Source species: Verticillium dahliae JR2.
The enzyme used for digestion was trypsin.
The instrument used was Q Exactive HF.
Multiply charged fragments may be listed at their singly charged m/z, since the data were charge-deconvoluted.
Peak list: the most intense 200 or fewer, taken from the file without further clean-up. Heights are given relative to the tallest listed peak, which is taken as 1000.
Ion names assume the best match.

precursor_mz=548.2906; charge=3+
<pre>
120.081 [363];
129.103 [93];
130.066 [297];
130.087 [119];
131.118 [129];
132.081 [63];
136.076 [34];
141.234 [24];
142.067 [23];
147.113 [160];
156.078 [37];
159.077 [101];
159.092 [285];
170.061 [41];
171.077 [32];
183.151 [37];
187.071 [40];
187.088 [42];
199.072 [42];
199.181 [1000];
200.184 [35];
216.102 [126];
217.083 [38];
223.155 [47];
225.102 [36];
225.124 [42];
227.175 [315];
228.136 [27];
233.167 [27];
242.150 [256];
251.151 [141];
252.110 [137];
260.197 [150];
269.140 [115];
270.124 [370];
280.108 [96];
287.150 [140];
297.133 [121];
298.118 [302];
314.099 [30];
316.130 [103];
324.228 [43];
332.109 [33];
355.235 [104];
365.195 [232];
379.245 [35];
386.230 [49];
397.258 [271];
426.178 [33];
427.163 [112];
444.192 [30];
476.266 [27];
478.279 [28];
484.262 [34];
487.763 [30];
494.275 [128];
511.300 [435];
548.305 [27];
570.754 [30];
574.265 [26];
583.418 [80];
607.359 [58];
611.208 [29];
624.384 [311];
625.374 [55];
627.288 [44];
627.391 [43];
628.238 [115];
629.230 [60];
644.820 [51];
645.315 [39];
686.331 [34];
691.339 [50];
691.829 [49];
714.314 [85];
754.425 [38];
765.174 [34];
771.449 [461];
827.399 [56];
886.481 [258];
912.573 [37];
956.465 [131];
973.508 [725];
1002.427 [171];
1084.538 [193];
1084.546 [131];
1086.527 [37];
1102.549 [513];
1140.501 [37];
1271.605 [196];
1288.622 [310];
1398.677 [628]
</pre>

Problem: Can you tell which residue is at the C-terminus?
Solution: Lysine, K.

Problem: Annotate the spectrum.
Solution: 120.08 -> imm(F), 129.10 -> y1-H2O, 130.09 -> y1-NH3, 147.11 -> y1, 159.09 -> imm(W), 199.07 -> int. ES-H2O, 199.18 -> a2, 200.18 -> a2 isotope, 217.08 -> int. ES, 223.16 -> int. HL-CO, 227.18 -> b2, 228.14 -> int. LN, 242.15 -> int. LQ, 251.15 -> int. HL, 252.11 -> int. NH, 260.20 -> y2, 298.12 -> int. WE-H2O, 314.10 -> int. ESD-H2O, 316.13 -> int. WE, 332.11 -> int. ESD, 355.24 -> b3, 365.20 -> int. LNH, 379.25 -> y3-H2O, 386.23 -> y6^2+, 397.26 -> y3, 478.28 -> int. LNHL, 494.28 -> y4-NH3, 511.30 -> y4, 607.36 -> y5-NH3, 624.38 -> y5, 644.82 -> y10^2+, 754.43 -> y6-NH3, 771.45 -> y6, 886.48 -> y7, 973.51 -> y8, 1084.55 -> y9-H2O, 1102.55 -> y9, 1271.61 -> y10-NH3, 1288.62 -> y10, 1398.68 -> y11-H2O

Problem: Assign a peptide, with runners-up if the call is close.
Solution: ILQWESDFLNHLK - very strong

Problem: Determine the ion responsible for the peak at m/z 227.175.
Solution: The peak at m/z 227.175 is b2: the first 2 residues (IL), charge 1+.

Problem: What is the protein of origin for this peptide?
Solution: ATP synthase subunit alpha (BJF96_g10129, A0A2J8E1K6), residues 504 to 516.

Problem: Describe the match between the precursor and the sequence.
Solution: The deviation from the calculated m/z of 548.2911 is -0.9 ppm.